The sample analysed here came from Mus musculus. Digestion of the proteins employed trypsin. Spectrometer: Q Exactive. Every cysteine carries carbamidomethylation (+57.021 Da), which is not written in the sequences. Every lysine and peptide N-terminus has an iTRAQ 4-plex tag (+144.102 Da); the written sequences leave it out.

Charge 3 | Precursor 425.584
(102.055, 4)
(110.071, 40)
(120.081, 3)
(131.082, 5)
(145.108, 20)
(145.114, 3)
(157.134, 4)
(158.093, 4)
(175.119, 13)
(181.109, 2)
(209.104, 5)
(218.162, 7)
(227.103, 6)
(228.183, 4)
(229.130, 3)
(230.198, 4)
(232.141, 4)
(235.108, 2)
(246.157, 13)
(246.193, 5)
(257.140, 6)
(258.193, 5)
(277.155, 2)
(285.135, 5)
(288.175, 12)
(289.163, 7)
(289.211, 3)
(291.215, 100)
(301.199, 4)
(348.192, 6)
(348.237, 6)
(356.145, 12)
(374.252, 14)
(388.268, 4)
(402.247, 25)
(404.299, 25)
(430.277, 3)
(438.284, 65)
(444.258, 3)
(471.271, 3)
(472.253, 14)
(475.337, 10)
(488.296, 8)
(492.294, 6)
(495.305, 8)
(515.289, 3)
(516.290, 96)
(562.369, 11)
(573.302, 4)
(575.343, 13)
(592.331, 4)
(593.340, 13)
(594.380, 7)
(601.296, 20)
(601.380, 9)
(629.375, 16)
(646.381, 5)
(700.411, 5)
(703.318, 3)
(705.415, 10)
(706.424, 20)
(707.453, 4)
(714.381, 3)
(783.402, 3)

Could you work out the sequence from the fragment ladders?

The precursor at m/z 425.584, charge 3+, has a neutral mass of 1273.730 Da.

y ions in order from the C-terminus, measured from water plus a proton (19.018):
y1 291.215: +272.197 = K(+144.10)
y2 438.284: +147.069 = F
y3 575.343: +137.059 = H
y4 646.381: +71.038 = A
Delta (MH+ - last y): 628.36 = unidentified residues

b series, N-terminal residue first, counted from a proton (1.007):
b1 232.141: +231.134 = S with the terminal +144.10
b2 289.163: +57.022 = G
b3 402.247: +113.084 = L/I
b4 516.290: +114.043 = N
b5 629.375: +113.085 = L/I
b6 700.411: +71.036 = A
From the last b ion to the whole peptide (MH+, less water): 556.32 = unidentified residues

Spectrum assigned to SGLNIAHFK (calc. 1273.739 Da). The mass differences alone cannot distinguish L from I.

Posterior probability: 99%
What each peak is:
110.071 imm(H)
120.081 imm(F)
145.108 whole tag
181.109 int(AH-CO)
209.104 int(AH)
232.141 b_1
257.140 int(HF-CO)
285.135 int(HF)
288.175 y_3++
289.163 b_2
291.215 y_1
374.252 a_3
402.247 b_3
438.284 y_2
488.296 a_4
516.290 b_4
575.343 y_3
601.380 a_5
629.375 b_5
646.381 y_4
700.411 b_6